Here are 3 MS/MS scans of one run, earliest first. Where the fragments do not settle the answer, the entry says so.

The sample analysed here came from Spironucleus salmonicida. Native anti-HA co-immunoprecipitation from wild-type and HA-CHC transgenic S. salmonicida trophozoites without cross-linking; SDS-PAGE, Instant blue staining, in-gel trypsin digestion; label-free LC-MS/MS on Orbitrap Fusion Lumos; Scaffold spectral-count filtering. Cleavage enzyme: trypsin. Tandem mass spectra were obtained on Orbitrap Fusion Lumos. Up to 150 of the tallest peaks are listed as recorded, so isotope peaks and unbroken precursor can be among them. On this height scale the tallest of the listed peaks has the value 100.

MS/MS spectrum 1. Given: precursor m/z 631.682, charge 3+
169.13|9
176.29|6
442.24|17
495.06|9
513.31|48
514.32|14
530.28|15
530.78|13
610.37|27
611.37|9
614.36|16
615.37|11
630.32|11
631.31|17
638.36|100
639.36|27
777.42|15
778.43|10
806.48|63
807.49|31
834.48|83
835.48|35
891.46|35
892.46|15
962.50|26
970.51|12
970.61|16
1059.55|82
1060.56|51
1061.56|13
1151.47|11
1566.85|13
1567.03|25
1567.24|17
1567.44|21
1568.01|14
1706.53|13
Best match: RGDLPVPVPANYTPIAGR, probability 90%
Intensity explained: 79%
Ion assignments:
638.36	b6
834.48	b8
1059.55	y10
806.48	a8
1060.56	y10 isotope
513.31	y5
835.48	b8 isotope
891.46	y8
807.49	a8 isotope
610.37	a6
639.36	b6 isotope
962.50	y9
442.24	b4
614.36	y6
530.28	y10++
892.46	y8 isotope
777.42	y7
514.32	y5 isotope
530.78	y10++ isotope
1061.56	y10 2nd isotope
615.37	y6 isotope
778.43	y7 isotope
611.37	a6 isotope

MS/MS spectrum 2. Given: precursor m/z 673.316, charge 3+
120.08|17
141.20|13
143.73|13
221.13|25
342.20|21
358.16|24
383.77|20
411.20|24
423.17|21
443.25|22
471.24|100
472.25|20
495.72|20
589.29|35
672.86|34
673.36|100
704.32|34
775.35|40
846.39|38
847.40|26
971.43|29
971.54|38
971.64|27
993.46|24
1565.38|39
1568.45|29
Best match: TFYMQAPSVFAADGQDAAK, probability 90%
Intensity explained: 29%
Ion assignments:
775.35	y8
846.39	y9
589.29	y6
704.32	y7
847.40	y9 isotope
221.13	a2
993.46	y10
120.08	imm(F)

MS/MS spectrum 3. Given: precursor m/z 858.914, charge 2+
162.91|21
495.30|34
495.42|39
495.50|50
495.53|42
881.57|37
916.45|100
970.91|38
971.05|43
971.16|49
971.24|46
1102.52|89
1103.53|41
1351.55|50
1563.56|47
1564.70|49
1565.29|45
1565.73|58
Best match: IGEDSLWDQAENALR, probability 60%
Ion assignments:
916.45	y8
1102.52	y9
1103.53	y9 isotope